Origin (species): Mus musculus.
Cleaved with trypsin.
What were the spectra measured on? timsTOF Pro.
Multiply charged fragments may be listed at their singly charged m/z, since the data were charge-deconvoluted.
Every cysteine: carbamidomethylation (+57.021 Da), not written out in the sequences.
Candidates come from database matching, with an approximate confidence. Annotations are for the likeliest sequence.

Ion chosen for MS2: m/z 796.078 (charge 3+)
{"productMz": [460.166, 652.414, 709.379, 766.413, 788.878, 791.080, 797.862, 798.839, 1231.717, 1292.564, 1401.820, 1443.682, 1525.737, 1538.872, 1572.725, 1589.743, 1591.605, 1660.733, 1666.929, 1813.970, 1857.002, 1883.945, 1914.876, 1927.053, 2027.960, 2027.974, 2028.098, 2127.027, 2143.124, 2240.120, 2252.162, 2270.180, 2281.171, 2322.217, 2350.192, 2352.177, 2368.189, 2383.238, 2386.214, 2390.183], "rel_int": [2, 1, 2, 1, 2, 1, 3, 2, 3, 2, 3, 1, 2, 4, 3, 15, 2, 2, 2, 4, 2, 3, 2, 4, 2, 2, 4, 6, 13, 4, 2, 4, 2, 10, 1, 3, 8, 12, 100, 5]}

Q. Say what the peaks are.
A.
1231.717: y11+
1401.820: y13+ +GI
1538.872: y14+ +H
1666.929: y15+ +Q
1813.970: y16+ +M[+15.9949]
1927.053: y17+ +L
2028.098: y18+ +T
2143.124: y19+ +D
460.166: b4+
1292.564: b11+
1914.876: b17+
2027.960: b18+ +L
2127.027: b19+ +V
2240.120: b20+ +I
1660.733: b15-H2O+
2386.214: prec+

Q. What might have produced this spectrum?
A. DQDTLM[+15.9949]QHGIHDGLTVHLVIK
ID confidence: 99%
Lower-ranked matches: none

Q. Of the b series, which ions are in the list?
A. b4, b11, b17, b18, b19 and b20.

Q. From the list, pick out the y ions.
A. y11, y13, y14, y15, y16, y17, y18 and y19.

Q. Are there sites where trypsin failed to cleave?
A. No missed sites.

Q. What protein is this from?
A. Ubiquilin-2 (Ubqln2, Q9QZM0), residues 83 to 103.